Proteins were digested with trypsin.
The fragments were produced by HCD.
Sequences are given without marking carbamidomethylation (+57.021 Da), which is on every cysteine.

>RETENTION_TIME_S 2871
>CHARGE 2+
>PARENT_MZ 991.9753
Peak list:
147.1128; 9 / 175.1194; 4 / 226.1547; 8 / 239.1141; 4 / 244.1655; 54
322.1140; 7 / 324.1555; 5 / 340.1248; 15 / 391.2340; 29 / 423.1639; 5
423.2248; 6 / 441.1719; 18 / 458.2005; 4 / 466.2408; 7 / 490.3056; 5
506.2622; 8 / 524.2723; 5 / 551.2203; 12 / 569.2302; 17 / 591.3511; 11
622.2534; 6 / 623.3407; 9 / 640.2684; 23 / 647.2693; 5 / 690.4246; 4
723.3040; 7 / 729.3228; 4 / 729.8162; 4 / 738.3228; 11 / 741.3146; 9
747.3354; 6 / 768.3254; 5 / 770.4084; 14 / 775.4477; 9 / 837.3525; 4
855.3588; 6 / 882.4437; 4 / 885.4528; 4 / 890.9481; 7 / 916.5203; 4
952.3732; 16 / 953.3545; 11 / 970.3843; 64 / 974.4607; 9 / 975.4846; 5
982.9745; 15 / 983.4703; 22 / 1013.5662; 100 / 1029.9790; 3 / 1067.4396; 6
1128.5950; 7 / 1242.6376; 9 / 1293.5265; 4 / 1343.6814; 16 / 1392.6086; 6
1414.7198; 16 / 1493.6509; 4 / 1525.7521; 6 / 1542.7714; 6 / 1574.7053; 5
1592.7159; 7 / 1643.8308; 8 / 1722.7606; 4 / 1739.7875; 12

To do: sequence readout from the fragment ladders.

Given a precursor m/z of 991.9753 and a charge of 2+, the neutral mass equals 1981.936 Da.

Take water plus a proton (19.018) as the start and read the y series from the C-terminus:
y1 147.1128: +128.0950 = K
y2 244.1655: +97.0527 = P
y3 391.2340: +147.0685 = F
y4 490.3056: +99.0716 = V
y5 591.3511: +101.0455 = T
y6 690.4246: +99.0735 = V
y8 916.5203: +226.0957 = perhaps E + P (order unknown)
y9 1013.5662: +97.0459 = P
y10 1128.5950: +115.0288 = D
y11 1242.6376: +114.0426 = N
y12 1343.6814: +101.0438 = T
y13 1414.7198: +71.0384 = A
y14 1542.7714: +128.0516 = Q
y15 1643.8308: +101.0594 = T
What remains between the final y ion and the whole peptide (MH+)? 339.11 = an open gap

b ladder, starting at 1.007 for a proton, read from the N-terminus:
b 340.1248: +339.1175 = an open gap
b 441.1719: +101.0471 = T
b 569.2302: +128.0583 = Q
b 640.2684: +71.0382 = A
b 741.3146: +101.0462 = T
b 855.3588: +114.0442 = N
b 970.3843: +115.0255 = D
b 1067.4396: +97.0553 = P
b 1293.5265: +226.0869 = perhaps E + P (order unknown)
b 1392.6086: +99.0821 = V
b 1493.6509: +101.0423 = T
b 1592.7159: +99.0650 = V
b 1739.7875: +147.0716 = F
Gap from the last b ion to MH+ - H2O: 225.15 = perhaps K + P (order unknown)

So far the sequence reads [339.1175]TQATNDP[226.0869]VTVFPK, with masses in place of the unread parts.

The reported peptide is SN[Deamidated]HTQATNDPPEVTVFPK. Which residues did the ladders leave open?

339.1175: SN[Deamidated]H, 339.118 by calculation
226.0869: PE, 226.095 by calculation
Total: 1981.938 Da calculated, 1981.936 Da from the precursor.

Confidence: 99%
Peak labels: {"1013.5662": "y9", "970.3843": "b9", "244.1655": "y2", "391.2340": "y3", "640.2684": "b6", "983.4703": "prec-NH3²⁺", "441.1719": "b4", "569.2302": "b5", "1414.7198": "y13", "952.3732": "b9-H2O", "1343.6814": "y12", "982.9745": "prec-H2O²⁺", "340.1248": "b3", "1739.7875": "b16", "551.2203": "b5-H2O", "738.3228": "b14-H2O²⁺", "953.3545": "b9-NH3", "591.3511": "y5", "147.1128": "y1", "741.3146": "b7", "1242.6376": "y11", "623.3407": "int(PPEVTV)", "226.1547": "y2-H2O", "1643.8308": "y15", "1592.7159": "b15", "322.1140": "b3-H2O", "723.3040": "b7-H2O", "1128.5950": "y10", "890.9481": "y16²⁺", "855.3588": "b8", "1542.7714": "y14", "747.3354": "b14²⁺", "1392.6086": "b13", "423.2248": "int(PPEV)", "622.2534": "b6-H2O", "1067.4396": "b10", "1525.7521": "y14-NH3", "490.3056": "y4", "423.1639": "b4-H2O", "647.2693": "b12²⁺", "324.1555": "int(PPE)", "1574.7053": "b15-H2O", "524.2723": "int(PPEVT)", "916.5203": "y8", "239.1141": "int(HT)", "690.4246": "y6", "1493.6509": "b14", "1293.5265": "b12", "1722.7606": "b16-NH3", "837.3525": "b8-H2O"}